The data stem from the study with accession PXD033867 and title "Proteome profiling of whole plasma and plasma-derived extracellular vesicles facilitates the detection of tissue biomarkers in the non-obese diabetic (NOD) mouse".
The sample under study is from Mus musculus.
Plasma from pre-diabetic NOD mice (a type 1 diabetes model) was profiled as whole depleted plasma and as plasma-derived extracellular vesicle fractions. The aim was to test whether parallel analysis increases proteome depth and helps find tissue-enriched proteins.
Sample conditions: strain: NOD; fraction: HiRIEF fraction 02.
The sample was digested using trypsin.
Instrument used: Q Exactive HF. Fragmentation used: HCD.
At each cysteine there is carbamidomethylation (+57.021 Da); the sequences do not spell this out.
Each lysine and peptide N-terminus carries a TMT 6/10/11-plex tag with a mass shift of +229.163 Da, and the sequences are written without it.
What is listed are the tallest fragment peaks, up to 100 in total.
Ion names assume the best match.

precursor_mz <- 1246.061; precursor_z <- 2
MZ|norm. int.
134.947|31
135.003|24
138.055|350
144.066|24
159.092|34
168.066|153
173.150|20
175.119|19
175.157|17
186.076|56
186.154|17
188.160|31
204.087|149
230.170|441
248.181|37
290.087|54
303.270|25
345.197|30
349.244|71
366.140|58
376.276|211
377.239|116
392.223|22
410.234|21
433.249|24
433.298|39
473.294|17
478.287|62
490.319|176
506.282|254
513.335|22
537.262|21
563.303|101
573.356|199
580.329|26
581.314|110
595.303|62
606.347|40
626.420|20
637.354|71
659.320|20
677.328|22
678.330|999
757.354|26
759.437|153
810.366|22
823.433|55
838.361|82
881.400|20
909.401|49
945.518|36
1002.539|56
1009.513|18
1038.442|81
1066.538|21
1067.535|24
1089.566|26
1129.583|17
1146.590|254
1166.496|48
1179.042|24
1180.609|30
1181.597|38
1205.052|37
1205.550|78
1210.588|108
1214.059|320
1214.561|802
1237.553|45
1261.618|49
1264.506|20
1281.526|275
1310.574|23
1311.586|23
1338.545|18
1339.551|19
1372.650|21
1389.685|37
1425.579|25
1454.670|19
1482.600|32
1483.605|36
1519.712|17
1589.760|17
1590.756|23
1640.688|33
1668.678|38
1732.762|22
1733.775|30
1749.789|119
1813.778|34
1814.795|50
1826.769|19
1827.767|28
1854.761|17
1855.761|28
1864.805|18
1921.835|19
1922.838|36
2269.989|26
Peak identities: 159.092 (imm(W)) | 230.170 (tag ion) | 349.244 (a1+) | 376.276 (y1+) | 377.239 (b1+) | 473.294 (y2-NH3+) | 478.287 (a2+) | 490.319 (y2+) | 506.282 (b2+) | 563.303 (b3+) | 573.356 (y3-CH4SO+) | 637.354 (y3+) | 678.330 (b4+) | 759.437 (y4-CH4SO+) | 810.366 (a5+) | 823.433 (y4+) | 838.361 (b5+) | 881.400 (a6+) | 909.401 (b6+) | 945.518 (y5-CH4SO+) | 1002.539 (y6-CH4SO+) | 1009.513 (y5+) | 1038.442 (b7+) | 1066.538 (y6+) | 1067.535 (y6+ isotope) | 1089.566 (y7-CH4SO+) | 1146.590 (y8-CH4SO+) | 1166.496 (b8+) | 1210.588 (y8+) | 1214.059 (p-CH4SO++) | 1214.561 (p-CH4SO++ isotope) | 1237.553 (p-NH3++) | 1261.618 (y9-CH4SO+) | 1264.506 (b9-NH3+) | 1281.526 (b9+) | 1338.545 (b10+) | 1339.551 (b10+ isotope) | 1389.685 (y10-CH4SO+) | 1425.579 (b11+) | 1482.600 (b12+) | 1483.605 (b12+ isotope) | 1589.760 (y12-CH4SO+) | 1590.756 (y12-CH4SO+ isotope) | 1640.688 (a13+) | 1668.678 (b13+) | 1749.789 (y13-CH4SO+) | 1813.778 (y13+) | 1814.795 (y13+ isotope) | 1826.769 (a14+) | 1827.767 (a14+ isotope) | 1854.761 (b14+) | 1855.761 (b14+ isotope) | 1864.805 (y14-CH4SO+) | 1921.835 (y15-CH4SO+) | 1922.838 (y15-CH4SO+ isotope)
Hits:
1. FEGN(deam)CAEQDGSGWWM(ox)NK	high, 99%
Modifications: deamidation on N4 and oxidation on M15
Monoisotopic mass: 2490.0986 Da
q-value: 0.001
Protein match: Fibrinogen gamma chain (Fgg, Q8VCM7)
Position in protein: 347-363
Taxon: Mus musculus
Measured neutral mass: 2490.107 Da
Residues whose order the peaks leave open: none